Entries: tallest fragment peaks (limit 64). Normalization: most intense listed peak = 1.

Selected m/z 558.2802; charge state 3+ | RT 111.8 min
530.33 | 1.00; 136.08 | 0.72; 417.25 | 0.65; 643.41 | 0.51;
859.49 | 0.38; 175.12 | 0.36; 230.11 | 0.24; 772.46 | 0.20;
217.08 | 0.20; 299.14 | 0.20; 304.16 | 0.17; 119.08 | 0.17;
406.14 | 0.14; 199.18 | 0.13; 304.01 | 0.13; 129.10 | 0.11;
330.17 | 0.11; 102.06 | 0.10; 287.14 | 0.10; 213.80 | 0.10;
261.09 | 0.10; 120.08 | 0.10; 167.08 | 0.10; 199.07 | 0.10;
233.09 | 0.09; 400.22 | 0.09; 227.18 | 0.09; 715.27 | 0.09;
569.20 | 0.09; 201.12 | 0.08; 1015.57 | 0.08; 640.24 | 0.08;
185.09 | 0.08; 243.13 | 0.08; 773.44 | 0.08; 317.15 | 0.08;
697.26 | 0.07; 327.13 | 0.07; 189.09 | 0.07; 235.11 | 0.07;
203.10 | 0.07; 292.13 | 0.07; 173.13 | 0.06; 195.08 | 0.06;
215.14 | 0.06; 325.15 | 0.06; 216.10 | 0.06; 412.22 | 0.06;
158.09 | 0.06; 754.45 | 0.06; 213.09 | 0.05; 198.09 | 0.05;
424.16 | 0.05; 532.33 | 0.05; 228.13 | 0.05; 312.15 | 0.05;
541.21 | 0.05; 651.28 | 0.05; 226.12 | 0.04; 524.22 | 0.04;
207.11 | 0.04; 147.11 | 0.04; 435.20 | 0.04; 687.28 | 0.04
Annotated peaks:
mz,ion
175.12,y1 +R
304.16,y2 +E
417.25,y3 +I
530.33,y4 +I
643.41,y5 +I
772.46,y6 +E
859.49,y7 +S
1015.57,y9 +GV
261.09,b2 +EM
424.16,b3 +Y
715.27,b6 +YAG
158.09,y1-NH3
287.14,y2-NH3
400.22,y3-NH3
754.45,y6-H2O
406.14,b3-H2O
569.20,b4-H2O
640.24,b5-H2O
697.26,b6-H2O
102.06,a1
233.09,a2
687.28,a6
189.09,SE-CO internal
199.07,SE-H2O internal
199.18,II-CO internal
207.11,YA-CO internal
215.14,EI-CO internal
217.08,SE internal
227.18,II internal
228.13,AGV internal
235.11,YA internal
243.13,EI internal
292.13,YAG internal
299.14,YY-CO internal
312.15,SEI-H2O internal
327.13,YY internal
330.17,SEI internal
136.08,Imm-Y
Sequence: EMYYAGVSEIIIER
Probability: 0.99
Molecular formula: C75H117N17O24S
Monoisotopic mass: 1671.8178 Da
Precursor error: +0.6 ppm
Matched intensity: 76%
Bond coverage: 11 of 13
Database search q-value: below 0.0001
Source protein: Small ribosomal subunit protein uS3 (rpsC, A0AAI8MLI8)
Location: 46-59
Taxon: Helicobacter cinaedi
Precursor neutral mass: 1671.819 Da

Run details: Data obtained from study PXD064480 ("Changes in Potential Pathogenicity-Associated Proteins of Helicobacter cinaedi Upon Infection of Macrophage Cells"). The specimen is from Helicobacter cinaedi CCUG 18818 = ATCC BAA-847. Sample details: strain: ATCC BAA-847. The peptides result from digestion with trypsin. The instrument used was Q Exactive HF.